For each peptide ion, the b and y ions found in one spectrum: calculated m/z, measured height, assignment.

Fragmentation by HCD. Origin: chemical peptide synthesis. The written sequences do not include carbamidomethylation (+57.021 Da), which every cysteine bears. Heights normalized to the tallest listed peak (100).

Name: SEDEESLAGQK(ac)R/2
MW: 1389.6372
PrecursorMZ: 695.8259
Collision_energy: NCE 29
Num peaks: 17
175.119 9 y1
217.082 28 b2
332.109 26 b3
345.224 11 y2
461.151 19 b4
473.283 8 y3
530.305 87 y4
590.194 9 b5
601.342 100 y5
677.226 6 b6
714.426 37 y6
790.310 3 b7
801.458 76 y7
861.347 3 b8
930.500 37 y8
1059.543 15 y9
1174.570 27 y10

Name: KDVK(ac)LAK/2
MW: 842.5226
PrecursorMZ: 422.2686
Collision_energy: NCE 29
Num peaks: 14
147.113 44 y1
218.150 19 y2
244.129 6 b2
257.155 1 b4++
313.697 1 b5++
331.234 13 y3
343.198 4 b3
358.221 1 y6++
501.340 19 y4
513.303 12 b4
600.408 28 y5
626.387 13 b5
697.424 16 b6
715.435 100 y6

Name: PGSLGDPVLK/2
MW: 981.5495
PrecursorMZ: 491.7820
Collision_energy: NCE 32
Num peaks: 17
147.113 27 y1
155.081 33 b2
242.114 33 b3
260.197 39 y2
355.198 5 b4
359.265 4 y3
412.219 3 b5
456.318 100 y4
527.246 57 b6
571.345 4 y5
624.299 4 b7
628.366 34 y6
723.367 17 b8
741.451 14 y7
828.483 28 y8
836.451 3 b9
885.504 68 y9

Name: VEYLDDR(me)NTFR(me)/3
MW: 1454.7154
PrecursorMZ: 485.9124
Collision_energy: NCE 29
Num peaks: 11
189.135 5 y1
229.118 15 b2
361.209 10 y5++
392.182 2 b3
418.722 27 y6++
437.251 1 y3
476.236 16 y7++
532.778 17 y8++
551.294 1 y4
614.309 100 y9++
678.831 46 y10++

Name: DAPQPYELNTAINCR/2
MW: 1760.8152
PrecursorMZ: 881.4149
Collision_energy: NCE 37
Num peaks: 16
175.119 6 y1
187.071 3 b2
284.124 4 b3
335.150 5 y2
412.183 2 b4
449.193 12 y3
562.277 8 y4
633.314 9 y5
675.827 3 y11++
734.361 12 y6
848.404 24 y7
961.488 29 y8
1090.531 20 y9
1253.594 12 y10
1350.647 100 y11
1478.706 3 y12

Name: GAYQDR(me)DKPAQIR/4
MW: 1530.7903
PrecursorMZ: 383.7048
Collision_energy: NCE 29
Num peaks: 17
129.066 25 b2
175.119 15 y1
288.203 9 y2
292.129 9 b3
292.679 68 y5++
333.202 5 y8+++
356.727 4 y6++
371.544 10 y9+++
414.230 35 y10+++
416.262 24 y3
468.585 89 y11+++
487.299 54 y4
499.299 17 y8++
556.812 39 y9++
584.352 100 y5
620.841 52 y10++
712.446 4 y6

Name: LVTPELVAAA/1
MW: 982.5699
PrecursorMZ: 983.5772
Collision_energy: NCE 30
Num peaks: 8
213.160 39 b2
314.207 31 b3
411.260 52 b4
540.303 100 b5
653.387 67 b6
670.377 49 y7
752.455 30 b7
823.492 31 b8

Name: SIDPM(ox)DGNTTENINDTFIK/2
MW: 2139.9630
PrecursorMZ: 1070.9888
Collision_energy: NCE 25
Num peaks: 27
147.113 2 y1
201.123 1 b2
260.197 2 y2
316.150 2 b3
407.265 3 y3
508.313 4 y4
560.238 2 b5
623.340 2 y5
675.265 3 b6
732.287 1 b7
737.383 9 y6
846.330 2 b8
850.467 3 y7
864.891 2 y15++
913.417 100 y16++
947.378 2 b9
964.510 6 y8
970.931 26 y17++
1093.552 5 y9
1177.468 1 b11
1194.600 8 y10
1295.648 7 y11
1404.595 2 b13
1409.691 2 y12
1466.712 7 y13
1581.739 5 y14
1825.827 1 y16

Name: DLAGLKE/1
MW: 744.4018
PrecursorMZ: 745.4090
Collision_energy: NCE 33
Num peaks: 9
229.118 27 b2
276.155 72 y2
300.155 24 b3
357.177 100 b4
389.239 9 y3
446.261 19 y4
470.261 12 b5
517.298 19 y5
630.382 7 y6

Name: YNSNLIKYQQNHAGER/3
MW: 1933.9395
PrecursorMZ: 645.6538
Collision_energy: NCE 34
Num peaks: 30
175.119 41 y1
181.095 9 y3++
278.114 68 b2
285.143 15 y5++
304.162 5 y2
342.165 5 y6++
361.183 43 y3
365.146 11 b3
406.194 4 y7++
432.220 63 y4
470.223 6 y8++
479.188 8 b4
551.755 43 y9++
569.279 46 y5
592.273 14 b5
615.802 100 y10++
672.344 55 y11++
683.322 45 y6
683.841 2 b11++
705.357 2 b6
728.886 27 y12++
785.908 14 y13++
811.381 53 y7
829.424 40 y14++
886.445 25 y15++
939.439 61 y8
996.515 3 b8
1102.502 97 y9
1230.597 53 y10
1343.682 13 y11

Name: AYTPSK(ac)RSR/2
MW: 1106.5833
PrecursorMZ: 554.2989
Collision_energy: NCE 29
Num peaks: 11
175.119 22 y1
235.108 100 b2
262.151 11 y2
336.155 38 b3
386.725 87 y6++
437.249 51 y7++
518.780 24 y8++
772.442 52 y6
846.447 5 b7
873.490 14 y7
933.479 12 b8